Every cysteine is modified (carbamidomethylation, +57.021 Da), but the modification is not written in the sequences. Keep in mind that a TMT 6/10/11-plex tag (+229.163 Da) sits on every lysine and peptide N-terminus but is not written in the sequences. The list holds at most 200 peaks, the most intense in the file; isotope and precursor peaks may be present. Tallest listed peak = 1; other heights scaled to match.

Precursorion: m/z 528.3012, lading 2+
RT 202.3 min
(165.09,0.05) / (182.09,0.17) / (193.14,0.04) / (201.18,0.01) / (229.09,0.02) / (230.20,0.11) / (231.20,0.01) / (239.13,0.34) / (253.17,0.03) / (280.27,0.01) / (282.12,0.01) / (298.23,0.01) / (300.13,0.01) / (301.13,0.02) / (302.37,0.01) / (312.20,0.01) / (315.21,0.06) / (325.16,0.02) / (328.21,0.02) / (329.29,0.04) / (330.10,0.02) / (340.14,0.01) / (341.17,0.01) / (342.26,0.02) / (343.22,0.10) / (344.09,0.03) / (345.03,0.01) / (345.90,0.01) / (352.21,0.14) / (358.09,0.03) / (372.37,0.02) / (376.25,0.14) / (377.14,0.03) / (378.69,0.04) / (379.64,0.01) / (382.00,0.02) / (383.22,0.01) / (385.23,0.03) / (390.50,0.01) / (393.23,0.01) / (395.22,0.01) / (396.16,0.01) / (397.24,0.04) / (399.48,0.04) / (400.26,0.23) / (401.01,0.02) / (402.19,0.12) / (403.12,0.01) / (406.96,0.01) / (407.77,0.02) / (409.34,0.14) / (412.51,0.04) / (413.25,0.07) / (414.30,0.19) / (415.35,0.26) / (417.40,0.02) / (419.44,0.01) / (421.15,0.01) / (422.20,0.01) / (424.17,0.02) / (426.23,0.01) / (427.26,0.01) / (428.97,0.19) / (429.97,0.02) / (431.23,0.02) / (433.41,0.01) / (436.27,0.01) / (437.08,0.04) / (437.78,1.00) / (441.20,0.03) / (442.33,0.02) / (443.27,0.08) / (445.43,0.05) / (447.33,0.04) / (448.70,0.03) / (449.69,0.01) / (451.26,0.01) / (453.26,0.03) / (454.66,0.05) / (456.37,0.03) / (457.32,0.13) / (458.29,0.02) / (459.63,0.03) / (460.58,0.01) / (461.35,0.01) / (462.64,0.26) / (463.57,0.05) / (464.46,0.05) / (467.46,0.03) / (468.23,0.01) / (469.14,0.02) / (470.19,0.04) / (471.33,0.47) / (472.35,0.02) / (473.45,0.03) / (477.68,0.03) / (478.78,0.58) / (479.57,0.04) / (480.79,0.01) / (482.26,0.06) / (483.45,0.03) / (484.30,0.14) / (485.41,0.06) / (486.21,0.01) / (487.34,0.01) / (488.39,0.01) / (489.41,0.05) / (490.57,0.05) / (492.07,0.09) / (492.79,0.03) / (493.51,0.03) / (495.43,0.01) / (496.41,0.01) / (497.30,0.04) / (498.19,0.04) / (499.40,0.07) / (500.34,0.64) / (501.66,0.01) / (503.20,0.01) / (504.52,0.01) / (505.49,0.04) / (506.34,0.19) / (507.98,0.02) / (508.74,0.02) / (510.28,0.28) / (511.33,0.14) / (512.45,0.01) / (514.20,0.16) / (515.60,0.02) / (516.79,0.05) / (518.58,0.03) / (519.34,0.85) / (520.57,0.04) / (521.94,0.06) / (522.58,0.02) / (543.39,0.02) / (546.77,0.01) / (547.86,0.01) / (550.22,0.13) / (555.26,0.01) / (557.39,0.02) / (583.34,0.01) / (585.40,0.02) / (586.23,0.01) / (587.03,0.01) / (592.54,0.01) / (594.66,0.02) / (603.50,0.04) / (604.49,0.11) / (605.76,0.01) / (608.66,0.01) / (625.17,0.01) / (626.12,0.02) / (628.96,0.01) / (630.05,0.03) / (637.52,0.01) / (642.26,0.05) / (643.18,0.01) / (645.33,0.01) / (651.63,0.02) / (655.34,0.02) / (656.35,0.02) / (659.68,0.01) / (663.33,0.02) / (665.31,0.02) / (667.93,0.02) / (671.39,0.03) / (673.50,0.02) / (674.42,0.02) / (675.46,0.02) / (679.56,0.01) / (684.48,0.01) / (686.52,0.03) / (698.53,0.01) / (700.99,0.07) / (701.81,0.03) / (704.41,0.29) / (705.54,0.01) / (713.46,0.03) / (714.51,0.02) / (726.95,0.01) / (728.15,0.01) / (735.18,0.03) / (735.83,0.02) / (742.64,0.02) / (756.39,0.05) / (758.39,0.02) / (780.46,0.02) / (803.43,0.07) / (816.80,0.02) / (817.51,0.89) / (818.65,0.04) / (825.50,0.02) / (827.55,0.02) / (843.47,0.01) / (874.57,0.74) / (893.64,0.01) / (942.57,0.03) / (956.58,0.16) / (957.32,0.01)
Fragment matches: 182.09 = y1, 239.13 = y2, 352.21 = y3, 453.26 = y4, 550.22 = y5, 663.33 = y6, 506.34 = b2, 704.41 = b4, 817.51 = b5, 874.57 = b6, 686.52 = b4-H2O, 519.34 = prec-H2O^2+, 705.54 = b4 iso1, 818.65 = b5 iso1
Interpretation: YLPTLGY
How sure: very likely
Mods: only the fixed ones; Molecular formula: C49[13C]4H79N8[15N]O13; Error: -2.2 ppm; Share of listed intensity explained: 29%; Backbone bonds with an ion: 6 of 6; Organism: Rattus norvegicus; Precursor neutral mass: 1054.588 Da; Cleavage: one end was not made by the enzyme

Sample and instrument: Species sampled: Rattus norvegicus. Experimental condition: strain: Han Wistar (RjHan:WI); time: 12 weeks on diet; diet: CDAA and CSAA animals mixed in one TMT plex. Digestion of the proteins employed trypsin. Instrument and fragmentation method: Orbitrap Fusion Lumos, CID. Fragment m/z values are accurate only to about 0.5.